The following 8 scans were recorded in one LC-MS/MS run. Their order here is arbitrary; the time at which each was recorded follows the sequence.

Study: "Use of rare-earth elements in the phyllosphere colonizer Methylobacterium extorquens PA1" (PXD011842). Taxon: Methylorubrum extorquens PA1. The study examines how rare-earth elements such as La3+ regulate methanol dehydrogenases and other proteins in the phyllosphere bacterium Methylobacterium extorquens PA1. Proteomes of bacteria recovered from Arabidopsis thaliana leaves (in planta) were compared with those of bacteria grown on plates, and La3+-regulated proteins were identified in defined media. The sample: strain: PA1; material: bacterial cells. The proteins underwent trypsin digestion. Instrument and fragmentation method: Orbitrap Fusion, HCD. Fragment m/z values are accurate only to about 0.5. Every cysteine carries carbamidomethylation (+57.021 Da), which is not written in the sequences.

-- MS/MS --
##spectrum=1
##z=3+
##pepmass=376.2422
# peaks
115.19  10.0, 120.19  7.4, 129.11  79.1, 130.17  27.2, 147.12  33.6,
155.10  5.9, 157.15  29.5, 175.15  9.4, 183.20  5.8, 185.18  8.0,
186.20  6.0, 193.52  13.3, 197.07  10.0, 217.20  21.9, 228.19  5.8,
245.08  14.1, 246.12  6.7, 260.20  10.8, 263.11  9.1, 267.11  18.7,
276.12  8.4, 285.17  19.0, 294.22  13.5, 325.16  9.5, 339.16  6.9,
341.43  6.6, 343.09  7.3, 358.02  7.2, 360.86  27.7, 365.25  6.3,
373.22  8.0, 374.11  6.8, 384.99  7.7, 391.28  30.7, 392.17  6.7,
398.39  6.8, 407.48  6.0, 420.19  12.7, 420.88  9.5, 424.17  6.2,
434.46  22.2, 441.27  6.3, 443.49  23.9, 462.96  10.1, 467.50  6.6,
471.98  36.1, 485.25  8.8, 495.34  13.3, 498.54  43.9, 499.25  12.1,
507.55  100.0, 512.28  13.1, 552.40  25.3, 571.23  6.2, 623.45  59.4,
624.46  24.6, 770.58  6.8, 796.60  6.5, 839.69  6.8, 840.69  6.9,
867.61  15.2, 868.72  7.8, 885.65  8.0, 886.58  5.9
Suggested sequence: LAGRPLKPFK
Confidence: almost certain, 99%
Lower-ranked matches: none
Assigned peaks: 120.19 = immonium F, 129.11 = y1-H2O, 147.12 = y1, 157.15 = a2, 185.18 = b2, 260.20 = y4++, 276.12 = y2-H2O, 294.22 = y2, 365.25 = y6++, 373.22 = y3-H2O, 391.28 = y3, 392.17 = y3 isotope, 398.39 = b4, 443.49 = y7++, 471.98 = y8++, 495.34 = b5, 507.55 = y9++, 885.65 = y7
RT: 18.3 min

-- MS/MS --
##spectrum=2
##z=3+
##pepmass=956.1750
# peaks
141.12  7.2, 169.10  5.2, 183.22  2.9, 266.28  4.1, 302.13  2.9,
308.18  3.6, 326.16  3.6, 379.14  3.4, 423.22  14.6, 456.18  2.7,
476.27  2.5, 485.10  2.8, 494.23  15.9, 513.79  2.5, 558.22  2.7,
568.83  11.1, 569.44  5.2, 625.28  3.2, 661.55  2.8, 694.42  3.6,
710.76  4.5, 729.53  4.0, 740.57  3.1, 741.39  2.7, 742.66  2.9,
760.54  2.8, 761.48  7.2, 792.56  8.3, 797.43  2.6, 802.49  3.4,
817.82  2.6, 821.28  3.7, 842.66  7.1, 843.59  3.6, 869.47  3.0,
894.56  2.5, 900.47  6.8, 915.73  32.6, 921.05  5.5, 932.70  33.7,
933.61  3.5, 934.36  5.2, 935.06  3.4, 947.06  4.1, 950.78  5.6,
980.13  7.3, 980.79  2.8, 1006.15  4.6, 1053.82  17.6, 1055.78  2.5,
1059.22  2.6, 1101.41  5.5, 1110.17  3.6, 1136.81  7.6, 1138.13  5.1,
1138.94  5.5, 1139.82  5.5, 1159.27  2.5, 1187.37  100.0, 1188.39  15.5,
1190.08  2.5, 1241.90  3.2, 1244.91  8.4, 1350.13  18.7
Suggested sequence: APPLDPGLFEPEALPADAPARPVSPVSR
Confidence: almost certain, 99%
Lower-ranked matches: none
Assigned peaks: 141.12 = a2, 169.10 = b2, 266.28 = b3, 379.14 = b4, 476.27 = b5-H2O, 494.23 = b5, 568.83 = y11++, 761.48 = b8, 802.49 = y16++, 915.73 = y18++, 932.70 = y27+++, 980.13 = y19++, 1053.82 = y20++, 1110.17 = y21++, 1136.81 = y11, 1187.37 = y23++, 1244.91 = y24++ or b25-H2O++, 1350.13 = y26++
RT: 80.1 min

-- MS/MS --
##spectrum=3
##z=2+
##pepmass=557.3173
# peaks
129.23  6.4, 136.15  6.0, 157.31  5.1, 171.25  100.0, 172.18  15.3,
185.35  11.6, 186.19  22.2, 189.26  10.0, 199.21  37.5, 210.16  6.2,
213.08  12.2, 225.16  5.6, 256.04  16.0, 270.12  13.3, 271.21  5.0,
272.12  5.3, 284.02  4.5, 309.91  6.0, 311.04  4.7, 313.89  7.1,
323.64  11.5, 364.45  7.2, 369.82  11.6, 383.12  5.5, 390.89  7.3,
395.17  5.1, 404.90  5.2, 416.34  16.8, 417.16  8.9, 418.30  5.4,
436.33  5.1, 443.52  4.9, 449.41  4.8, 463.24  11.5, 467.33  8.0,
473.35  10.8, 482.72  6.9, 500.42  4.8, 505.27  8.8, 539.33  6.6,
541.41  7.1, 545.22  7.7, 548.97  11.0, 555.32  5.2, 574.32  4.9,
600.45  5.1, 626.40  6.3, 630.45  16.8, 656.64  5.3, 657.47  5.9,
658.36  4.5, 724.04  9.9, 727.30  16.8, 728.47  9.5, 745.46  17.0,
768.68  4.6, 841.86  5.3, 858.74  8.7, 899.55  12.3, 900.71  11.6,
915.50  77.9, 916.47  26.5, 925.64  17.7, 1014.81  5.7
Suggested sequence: VVGLDGRVEVA
Confidence: almost certain, 99%
Lower-ranked matches: none
Assigned peaks: 171.25 = a2, 189.26 = y2, 199.21 = b2, 256.04 = b3, 541.41 = b6, 555.32 = y5-H2O, 630.45 = y6, 745.46 = y7, 858.74 = y8, 915.50 = y9, 916.47 = y9 isotope, 925.64 = b9, 1014.81 = y10
RT: 51.7 min

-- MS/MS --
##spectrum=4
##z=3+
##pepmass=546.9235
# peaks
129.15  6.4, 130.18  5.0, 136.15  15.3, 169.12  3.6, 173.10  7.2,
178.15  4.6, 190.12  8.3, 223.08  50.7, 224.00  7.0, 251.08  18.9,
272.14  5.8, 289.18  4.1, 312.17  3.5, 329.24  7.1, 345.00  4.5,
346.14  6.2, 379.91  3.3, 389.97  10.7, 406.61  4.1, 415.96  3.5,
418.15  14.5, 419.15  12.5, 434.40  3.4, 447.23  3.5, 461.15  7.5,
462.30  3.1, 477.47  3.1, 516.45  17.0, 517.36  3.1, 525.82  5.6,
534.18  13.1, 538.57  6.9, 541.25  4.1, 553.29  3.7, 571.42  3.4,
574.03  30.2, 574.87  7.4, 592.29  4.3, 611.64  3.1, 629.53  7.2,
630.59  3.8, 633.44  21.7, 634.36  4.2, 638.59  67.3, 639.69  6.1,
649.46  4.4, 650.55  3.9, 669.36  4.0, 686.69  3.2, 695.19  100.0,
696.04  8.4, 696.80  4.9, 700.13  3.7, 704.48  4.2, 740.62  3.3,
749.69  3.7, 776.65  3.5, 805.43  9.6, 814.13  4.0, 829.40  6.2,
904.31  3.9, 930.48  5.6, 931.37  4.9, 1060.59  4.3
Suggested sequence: SYIEDCLRGSEGPR
Confidence: almost certain, 99%
Lower-ranked matches: none
Assigned peaks: 136.15 = immonium Y, 223.08 = a2, 251.08 = b2, 272.14 = y2, 312.17 = y3-NH3, 329.24 = y3, 346.14 = b3-H2O, 379.91 = y7++, 516.45 = y9++, 574.03 = y10++, 638.59 = y11++, 695.19 = y12++
RT: 43.4 min

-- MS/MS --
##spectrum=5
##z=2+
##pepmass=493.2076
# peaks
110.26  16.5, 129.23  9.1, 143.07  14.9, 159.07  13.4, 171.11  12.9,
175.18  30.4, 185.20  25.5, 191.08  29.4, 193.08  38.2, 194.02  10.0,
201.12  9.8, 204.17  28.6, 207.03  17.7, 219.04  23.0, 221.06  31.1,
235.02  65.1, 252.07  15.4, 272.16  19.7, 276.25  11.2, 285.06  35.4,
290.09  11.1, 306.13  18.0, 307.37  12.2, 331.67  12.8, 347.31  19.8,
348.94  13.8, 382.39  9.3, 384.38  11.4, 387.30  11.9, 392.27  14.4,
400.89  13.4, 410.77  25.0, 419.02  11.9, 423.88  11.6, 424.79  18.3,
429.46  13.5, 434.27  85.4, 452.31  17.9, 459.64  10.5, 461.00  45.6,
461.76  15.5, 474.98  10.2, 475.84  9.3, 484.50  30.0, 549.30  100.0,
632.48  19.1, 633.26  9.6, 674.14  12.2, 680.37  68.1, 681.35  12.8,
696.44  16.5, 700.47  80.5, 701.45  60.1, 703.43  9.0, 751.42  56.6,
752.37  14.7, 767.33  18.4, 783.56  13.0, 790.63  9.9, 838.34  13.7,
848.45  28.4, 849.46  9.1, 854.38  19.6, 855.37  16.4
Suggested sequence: MSAM(ox)DSATR
Confidence: highly likely, 95%
Lower-ranked matches: M(ox)SAMDSATR - less likely, 5%
The peaks do not settle the modification site.
Assigned peaks (first sequence): 175.18 = y1, 191.08 = a2, 201.12 = b2-H2O, 219.04 = b2, 272.16 = b3-H2O, 276.25 = y2, 290.09 = b3, 347.31 = y3, 384.38 = y7++, 434.27 = y4, 484.50 = parent-H2O++, 549.30 = y5, 696.44 = y6, 767.33 = y7, 854.38 = y8
RT: 13.3 min

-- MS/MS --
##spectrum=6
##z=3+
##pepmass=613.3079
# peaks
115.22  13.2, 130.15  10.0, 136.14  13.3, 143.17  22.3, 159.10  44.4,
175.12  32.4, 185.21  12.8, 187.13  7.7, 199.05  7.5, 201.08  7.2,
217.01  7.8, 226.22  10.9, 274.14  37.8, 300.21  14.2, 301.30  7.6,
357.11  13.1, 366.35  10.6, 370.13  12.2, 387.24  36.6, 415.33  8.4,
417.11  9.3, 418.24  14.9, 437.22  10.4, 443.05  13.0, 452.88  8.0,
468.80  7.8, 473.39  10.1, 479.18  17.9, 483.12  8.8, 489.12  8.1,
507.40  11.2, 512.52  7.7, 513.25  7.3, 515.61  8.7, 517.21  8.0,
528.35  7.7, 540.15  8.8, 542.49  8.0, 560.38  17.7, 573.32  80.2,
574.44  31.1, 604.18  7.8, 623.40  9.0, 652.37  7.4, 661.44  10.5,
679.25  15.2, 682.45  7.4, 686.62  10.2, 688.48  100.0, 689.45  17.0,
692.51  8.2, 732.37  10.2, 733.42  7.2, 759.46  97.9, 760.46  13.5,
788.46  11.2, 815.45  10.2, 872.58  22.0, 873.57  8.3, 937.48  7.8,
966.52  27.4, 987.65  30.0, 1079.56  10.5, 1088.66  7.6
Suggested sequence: AAGSGYATATDLADWLVR
Confidence: almost certain, 99%
Lower-ranked matches: none
Assigned peaks: 115.22 = a2, 136.14 = immonium Y, 143.17 = b2, 159.10 = immonium W, 175.12 = y1, 274.14 = y2, 387.24 = y3, 507.40 = b6, 540.15 = b12++, 560.38 = b7-H2O, 573.32 = y4, 574.44 = y4 isotope, 679.25 = b8, 688.48 = y5, 689.45 = y5 isotope, 732.37 = b9-H2O, 759.46 = y6, 760.46 = y6 isotope, 872.58 = y7, 873.57 = y7 isotope, 966.52 = b11, 987.65 = y8, 1079.56 = b12, 1088.66 = y9
RT: 90.8 min

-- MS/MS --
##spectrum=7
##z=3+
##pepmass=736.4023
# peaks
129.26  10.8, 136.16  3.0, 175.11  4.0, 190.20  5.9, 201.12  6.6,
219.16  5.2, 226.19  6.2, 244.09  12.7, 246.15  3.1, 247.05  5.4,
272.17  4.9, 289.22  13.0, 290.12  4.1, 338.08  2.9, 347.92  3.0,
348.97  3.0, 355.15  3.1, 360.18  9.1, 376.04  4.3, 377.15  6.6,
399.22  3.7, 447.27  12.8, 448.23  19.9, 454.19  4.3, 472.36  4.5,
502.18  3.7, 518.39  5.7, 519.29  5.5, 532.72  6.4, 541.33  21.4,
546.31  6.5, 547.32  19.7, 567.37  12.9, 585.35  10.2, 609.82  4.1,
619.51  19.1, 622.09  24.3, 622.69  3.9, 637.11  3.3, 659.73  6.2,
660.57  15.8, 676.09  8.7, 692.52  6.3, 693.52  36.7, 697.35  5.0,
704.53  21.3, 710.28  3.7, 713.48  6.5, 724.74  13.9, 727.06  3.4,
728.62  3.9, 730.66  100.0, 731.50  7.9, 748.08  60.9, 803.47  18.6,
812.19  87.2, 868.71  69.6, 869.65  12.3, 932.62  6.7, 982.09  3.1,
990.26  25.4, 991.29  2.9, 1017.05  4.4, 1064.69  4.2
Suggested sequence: EVDKLQSGLGVPGGSRNPLGAR
Confidence: almost certain, 99%
Lower-ranked matches: none
Assigned peaks: 175.11 = y1, 201.12 = a2, 246.15 = y2, 399.22 = y4-NH3, 454.19 = b4-H2O, 472.36 = b4, 541.33 = y11++, 567.37 = b5-H2O, 585.35 = b5, 619.51 = y13++, 622.09 = y19+++, 660.57 = b14-H2O++ or y20+++, 676.09 = y14++, 693.52 = y21+++, 713.48 = b6, 730.66 = parent-H2O+++, 748.08 = y16++, 812.19 = y17++, 868.71 = y18++, 932.62 = y19++, 990.26 = y20++, 1017.05 = b21++
RT: 46.3 min

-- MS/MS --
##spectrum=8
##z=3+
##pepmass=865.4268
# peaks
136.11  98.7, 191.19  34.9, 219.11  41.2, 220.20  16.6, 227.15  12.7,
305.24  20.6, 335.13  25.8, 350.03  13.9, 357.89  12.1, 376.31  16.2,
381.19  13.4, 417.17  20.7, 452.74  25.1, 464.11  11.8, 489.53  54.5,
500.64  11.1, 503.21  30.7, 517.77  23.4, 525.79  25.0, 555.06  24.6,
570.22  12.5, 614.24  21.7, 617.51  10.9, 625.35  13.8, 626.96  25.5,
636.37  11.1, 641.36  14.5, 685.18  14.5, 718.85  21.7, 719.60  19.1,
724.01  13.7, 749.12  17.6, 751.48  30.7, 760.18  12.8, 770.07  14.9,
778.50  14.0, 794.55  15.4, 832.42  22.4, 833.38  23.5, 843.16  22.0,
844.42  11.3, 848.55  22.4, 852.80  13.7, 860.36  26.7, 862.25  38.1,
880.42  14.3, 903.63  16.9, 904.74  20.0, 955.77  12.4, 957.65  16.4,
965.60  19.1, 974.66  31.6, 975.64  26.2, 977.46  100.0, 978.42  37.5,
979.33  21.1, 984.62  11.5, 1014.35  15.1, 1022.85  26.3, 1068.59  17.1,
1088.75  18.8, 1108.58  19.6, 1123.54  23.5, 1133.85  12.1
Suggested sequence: AFMPPQGLLLIAAYMPETWECR
Confidence: almost certain, 99%
Lower-ranked matches: none
Assigned peaks: 136.11 = immonium Y, 191.19 = a2, 219.11 = b2, 335.13 = y2, 350.03 = b3, 376.31 = y5++, 464.11 = y3, 489.53 = y7++, 626.96 = b12++, 636.37 = y9++, 751.48 = y5, 880.42 = y6, 977.46 = y7, 978.42 = y7 isotope, 1068.59 = b10, 1108.58 = y8, 1123.54 = y19++
RT: 109.8 min